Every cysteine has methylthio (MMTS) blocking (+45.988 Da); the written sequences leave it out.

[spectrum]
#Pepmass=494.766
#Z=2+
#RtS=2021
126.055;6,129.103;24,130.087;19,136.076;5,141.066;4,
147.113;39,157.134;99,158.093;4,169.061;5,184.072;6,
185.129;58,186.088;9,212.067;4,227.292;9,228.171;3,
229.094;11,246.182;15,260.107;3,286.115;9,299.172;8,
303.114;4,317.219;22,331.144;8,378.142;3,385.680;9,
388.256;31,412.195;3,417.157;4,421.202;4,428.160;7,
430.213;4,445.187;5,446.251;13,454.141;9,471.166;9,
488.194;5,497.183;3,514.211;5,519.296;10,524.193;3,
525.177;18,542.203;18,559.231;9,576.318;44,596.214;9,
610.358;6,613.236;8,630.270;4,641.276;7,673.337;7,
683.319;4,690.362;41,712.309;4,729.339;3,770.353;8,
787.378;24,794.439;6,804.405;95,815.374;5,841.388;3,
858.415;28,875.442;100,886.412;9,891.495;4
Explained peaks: {"147.113": "y1", "246.182": "y2", "317.219": "y3", "388.256": "y4", "519.296": "y5", "576.318": "y6", "690.362": "y7", "804.405": "y8", "875.442": "y9", "185.129": "b2", "299.172": "b3", "129.103": "y1-H2O", "130.087": "y1-NH3", "228.171": "y2-H2O", "673.337": "y7-NH3", "787.378": "y8-NH3", "858.415": "y9-NH3", "157.134": "a2", "158.093": "int(AN-CO)", "186.088": "int(AN)", "229.094": "int(NN)", "260.107": "int(GMA)", "286.115": "int(NNG)", "303.114": "int(NGM)", "331.144": "int(GMAA)", "417.157": "int(NNGM)"}
Call: IANNGMAAVK 0.99
Explained intensity: 74%; Backbone bonds with an ion: 9 of 9; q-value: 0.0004; Neutral mass: 987.517 Da

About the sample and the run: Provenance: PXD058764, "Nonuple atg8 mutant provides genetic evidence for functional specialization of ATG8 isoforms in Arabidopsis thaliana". This one is from Arabidopsis thaliana. Recorded for this sample: strain: Col-0; material: seedlings, 7-day-old; extract: streptavidin pull-down of biotinylated proteins, on-bead trypsin digest. The proteins underwent trypsin digestion. The peptide ions were fragmented by HCD; the mass spectrometer was Orbitrap Exploris 480.